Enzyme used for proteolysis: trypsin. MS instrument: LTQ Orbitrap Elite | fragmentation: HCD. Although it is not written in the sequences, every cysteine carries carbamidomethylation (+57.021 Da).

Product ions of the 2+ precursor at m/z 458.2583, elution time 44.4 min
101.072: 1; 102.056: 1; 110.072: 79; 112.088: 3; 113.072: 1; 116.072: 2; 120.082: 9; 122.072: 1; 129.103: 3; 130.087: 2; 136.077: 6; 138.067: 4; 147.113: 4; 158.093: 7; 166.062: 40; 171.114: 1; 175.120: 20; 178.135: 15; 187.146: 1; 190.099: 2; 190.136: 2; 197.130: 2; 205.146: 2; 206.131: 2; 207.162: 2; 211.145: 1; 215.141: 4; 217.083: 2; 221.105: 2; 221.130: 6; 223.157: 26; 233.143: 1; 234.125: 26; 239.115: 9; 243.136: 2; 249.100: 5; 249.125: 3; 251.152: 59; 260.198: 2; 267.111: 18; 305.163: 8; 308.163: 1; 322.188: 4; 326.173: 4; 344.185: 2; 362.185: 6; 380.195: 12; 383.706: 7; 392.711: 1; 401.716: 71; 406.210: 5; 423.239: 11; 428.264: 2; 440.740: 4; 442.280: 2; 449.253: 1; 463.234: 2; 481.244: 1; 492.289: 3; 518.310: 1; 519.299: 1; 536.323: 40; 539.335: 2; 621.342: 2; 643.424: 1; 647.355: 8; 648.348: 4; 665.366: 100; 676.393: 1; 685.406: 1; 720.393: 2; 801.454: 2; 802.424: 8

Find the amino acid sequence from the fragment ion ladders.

Neutral precursor mass: 914.502 Da, from m/z 458.2583 at charge 2+.

y ions in order from the C-terminus, measured from water plus a proton (19.018):
y1 175.120: +156.102 = R
y2 322.188: +147.068 = F
y3 423.239: +101.051 = T
y4 536.323: +113.084 = L/I
y5 665.366: +129.043 = E
y6 802.424: +137.058 = H
What is left from the last y ion to MH+: 113.09 = L/I

b series, read from the N-terminus, starting from a proton (1.007):
b2 251.152: +250.145 = a gap consistent with H + L/I
b3 380.195: +129.043 = E

Sequence matched: LHEITFR (theoretical mass 914.497 Da). The steps do not tell L from I, so the letters chosen there are not shown by the ladders.

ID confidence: 0.99
Marked peaks: y1+ 175.12; y2+ 322.19; y3+ 423.24; y4+ 536.32; y5+ 665.37; y6+ 802.42; y6++ 401.72; b2+ 251.15; b3+ 380.20; y1-NH3+ 158.09; y2-NH3+ 305.16; y3-NH3+ 406.21; y4-H2O+ 518.31; y4-NH3+ 519.30; y5-H2O+ 647.36; y6-H2O++ 392.71; b2-H2O+ 233.14; b3-H2O+ 362.19; a2+ 223.16; precursor-H2O++ 449.25; internal IT-CO 187.15; internal IT-H2O 197.13; internal IT 215.14; internal TF-CO 221.13; internal HE-CO 239.12; internal EI 243.14; internal HE-H2O 249.10; internal TF 249.13; internal HE 267.11; internal EIT-H2O 326.17; internal EIT 344.19; internal HEIT 481.24; imm(E) 102.06; imm(H) 110.07; imm(R-NH3) 112.09; imm(F) 120.08